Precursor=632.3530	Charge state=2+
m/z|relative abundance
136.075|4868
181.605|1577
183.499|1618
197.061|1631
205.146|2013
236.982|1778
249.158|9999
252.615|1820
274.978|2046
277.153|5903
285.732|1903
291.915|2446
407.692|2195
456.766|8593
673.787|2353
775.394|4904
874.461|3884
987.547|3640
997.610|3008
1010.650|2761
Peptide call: YLLVLDDVWK
Confidence in the match: fairly confident, 90%
Modifications: none | Calculated mass: 1262.6911 Da | Mass error: +0.3 ppm | Matched intensity: 48% | Precursor neutral mass: 1262.691 Da
Matched peaks:
m/z 136.075: immonium Y
m/z 249.158: a2
m/z 277.153: b2
m/z 775.394: y6
m/z 874.461: y7
m/z 987.547: y8

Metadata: The sample comes from Arabidopsis thaliana. Peptides were produced with trypsin as the protease. Data acquired on Q Exactive. Peaks come from MaxQuant's processed lists, in which most multiply charged fragments are given as 1+.